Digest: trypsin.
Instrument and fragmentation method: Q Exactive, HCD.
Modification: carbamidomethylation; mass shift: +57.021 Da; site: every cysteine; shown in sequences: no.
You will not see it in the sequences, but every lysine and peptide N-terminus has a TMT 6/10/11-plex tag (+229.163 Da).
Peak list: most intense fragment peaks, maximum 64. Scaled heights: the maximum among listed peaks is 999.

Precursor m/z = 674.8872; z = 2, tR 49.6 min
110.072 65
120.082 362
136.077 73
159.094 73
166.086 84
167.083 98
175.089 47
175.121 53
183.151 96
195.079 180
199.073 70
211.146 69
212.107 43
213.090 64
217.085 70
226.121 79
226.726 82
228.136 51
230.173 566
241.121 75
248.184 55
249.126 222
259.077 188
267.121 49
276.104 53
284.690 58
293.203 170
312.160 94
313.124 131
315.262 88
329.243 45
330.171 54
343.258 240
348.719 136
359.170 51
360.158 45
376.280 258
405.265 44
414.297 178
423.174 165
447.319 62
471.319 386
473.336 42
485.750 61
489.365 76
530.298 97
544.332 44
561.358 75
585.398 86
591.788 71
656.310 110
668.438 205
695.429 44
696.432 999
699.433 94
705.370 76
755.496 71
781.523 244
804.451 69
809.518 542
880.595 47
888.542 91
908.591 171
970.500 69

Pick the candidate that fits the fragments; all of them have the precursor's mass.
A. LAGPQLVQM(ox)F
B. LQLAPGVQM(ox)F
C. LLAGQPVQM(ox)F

LAGPQLVQM(ox)F (A). Compare the matched b and y ions: 8 for A, 6 for B and 5 for C.

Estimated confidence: almost certain, 99%
Marked peaks:
- y1, 166.086
- y2, 313.124
- b1, 343.258
- b2, 414.297
- b3, 471.319
- b5, 696.432
- b6, 809.518
- b7, 908.591
- y2-CH4SO, 249.126
- y3-H2O, 423.174
- a1, 315.262
- a5, 668.438
- a6, 781.523
- a7, 880.595
- int. AGP, 226.121
- imm F, 120.082
- cleaved tag, 230.173